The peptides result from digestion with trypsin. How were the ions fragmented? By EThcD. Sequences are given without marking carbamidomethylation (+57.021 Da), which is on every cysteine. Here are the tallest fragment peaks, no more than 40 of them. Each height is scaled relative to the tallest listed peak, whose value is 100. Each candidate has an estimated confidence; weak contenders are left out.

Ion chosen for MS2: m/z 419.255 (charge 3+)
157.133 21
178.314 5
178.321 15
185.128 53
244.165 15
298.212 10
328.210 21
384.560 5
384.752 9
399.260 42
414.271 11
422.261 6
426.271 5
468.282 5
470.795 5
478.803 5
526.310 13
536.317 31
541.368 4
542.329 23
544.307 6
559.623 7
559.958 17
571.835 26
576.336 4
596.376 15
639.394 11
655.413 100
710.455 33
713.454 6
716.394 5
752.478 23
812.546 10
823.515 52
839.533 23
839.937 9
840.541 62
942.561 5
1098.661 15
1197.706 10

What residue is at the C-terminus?
That is arginine (R).

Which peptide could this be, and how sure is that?
IADLNATLIRR
Confidence: almost certain
Next best: none close

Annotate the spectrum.
- b2, 185.128
- int. ATLI, 399.260
- y9²⁺, 536.317
- y10²⁺, 571.835
- a2, 157.133
- c10, 1098.661
- z6, 713.454
- c5, 544.307
- y7²⁺, 422.261
- c9, 942.561
- c7, 716.394
- y8²⁺, 478.803
- z8²⁺, 470.795
- z4, 541.368

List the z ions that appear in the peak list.
z4, z6 and z8.

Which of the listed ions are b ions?
b2.